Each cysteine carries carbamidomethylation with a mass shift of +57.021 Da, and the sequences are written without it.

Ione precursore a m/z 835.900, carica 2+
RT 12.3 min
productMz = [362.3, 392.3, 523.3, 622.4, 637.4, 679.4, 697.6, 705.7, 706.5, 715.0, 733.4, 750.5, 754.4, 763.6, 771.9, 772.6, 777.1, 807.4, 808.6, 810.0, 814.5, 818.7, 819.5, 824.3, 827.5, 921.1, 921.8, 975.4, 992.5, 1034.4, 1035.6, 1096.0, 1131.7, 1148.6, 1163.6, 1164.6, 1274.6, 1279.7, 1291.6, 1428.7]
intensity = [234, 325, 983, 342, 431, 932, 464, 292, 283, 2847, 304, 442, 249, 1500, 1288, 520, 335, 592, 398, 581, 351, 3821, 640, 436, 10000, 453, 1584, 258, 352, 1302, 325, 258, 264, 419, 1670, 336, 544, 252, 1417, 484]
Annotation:
392.3	y3 +CGR
523.3	y4 +M
622.4	y5 +V
679.4	y6 +G
807.4	y7 +Q
1034.4	y9 +IN
1163.6	y10 +E
1291.6	y11 +Q
1428.7	y12 +H
715.0	y12^2
771.9	y13^2 +N
637.4	b5
750.5	b6 +I
992.5	b8 +NQ
1148.6	b10 +GV
1279.7	b11 +M
1274.6	y11-NH3
362.3	b3-H2O
733.4	b6-NH3
975.4	b8-NH3
1131.7	b10-NH3
1164.6	y10 M+1
Shortlist:
1) KNHQEINQGVMCGR - very high, 99%
Formula: C66H111N25O22S2 | Monoisotopic mass: 1669.7777 Da | Backbone bonds with an ion: 11 of 13 | Observed mass: 1669.785 Da | Order taken from the database: C12-R14

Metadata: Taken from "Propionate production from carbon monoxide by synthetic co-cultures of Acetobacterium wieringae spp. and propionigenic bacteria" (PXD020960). Organisms in this study: Acetobacterium wieringae and Anaerotignum neopropionicum DSM 3847. Experimental condition: strain: Acetobacterium wieringae strain JM + Anaerotignum neopropionicum DSM 3847; material: cell pellet; treatment: carbon monoxide with 20 mM acetate; medium: basal medium with 1 mM formate, 0.1 g/L yeast extract, 20 mM acetate, CO/N2/CO2 (50:30:20) headspace; time: day 4; extract: SDS lysate, in-gel trypsin digest; fraction: gel slice 1. The peptides come from proteins digested with trypsin. The instrument was LTQ Orbitrap, and the fragmentation method was CID. Expect fragment mass errors of up to 0.5 m/z.